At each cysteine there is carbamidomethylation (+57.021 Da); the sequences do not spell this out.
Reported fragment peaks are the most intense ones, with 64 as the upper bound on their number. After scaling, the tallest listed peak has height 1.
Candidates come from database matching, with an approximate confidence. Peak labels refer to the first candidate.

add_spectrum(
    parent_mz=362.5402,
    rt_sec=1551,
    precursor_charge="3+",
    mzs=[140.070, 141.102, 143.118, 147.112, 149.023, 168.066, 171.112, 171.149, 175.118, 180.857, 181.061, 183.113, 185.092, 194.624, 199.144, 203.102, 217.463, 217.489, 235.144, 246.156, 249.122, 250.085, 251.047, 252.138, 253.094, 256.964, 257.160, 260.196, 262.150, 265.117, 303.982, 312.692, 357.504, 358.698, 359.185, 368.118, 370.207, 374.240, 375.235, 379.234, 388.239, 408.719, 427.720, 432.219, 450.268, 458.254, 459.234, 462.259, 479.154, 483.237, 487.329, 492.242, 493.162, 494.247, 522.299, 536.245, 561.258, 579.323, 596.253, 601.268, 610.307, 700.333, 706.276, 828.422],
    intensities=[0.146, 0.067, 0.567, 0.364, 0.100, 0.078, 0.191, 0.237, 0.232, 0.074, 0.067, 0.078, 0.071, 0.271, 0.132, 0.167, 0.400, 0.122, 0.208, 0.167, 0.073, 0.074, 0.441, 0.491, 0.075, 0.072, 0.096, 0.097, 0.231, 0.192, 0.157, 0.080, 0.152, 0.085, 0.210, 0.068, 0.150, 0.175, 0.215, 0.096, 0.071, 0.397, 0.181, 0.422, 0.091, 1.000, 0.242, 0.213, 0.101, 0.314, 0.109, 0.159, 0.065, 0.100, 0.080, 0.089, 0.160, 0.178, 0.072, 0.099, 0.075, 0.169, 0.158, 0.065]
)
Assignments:
y1	175.118
y3	388.239
y3++	194.624
y4++	252.138
y6++	359.185
y7++	408.719
y8++	458.254
b2	171.112
y5-NH3	601.268
y6-NH3	700.333
a2	143.118
ID: AVVVVDDRGR (confidence 99%)
Calculated mass: 1084.5989 Da; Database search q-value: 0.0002; From protein: Paraspeckle component 1 (PSPC1, Q1LZD9); Protein's organism: Bos taurus

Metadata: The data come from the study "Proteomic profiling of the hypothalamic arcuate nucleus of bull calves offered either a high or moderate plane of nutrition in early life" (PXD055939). Source species: Bos taurus. Conditions of this sample: material: hypothalamic arcuate nucleus. The digestion used trypsin. Fragmentation was carried out by HCD, with Q Exactive HF as the instrument.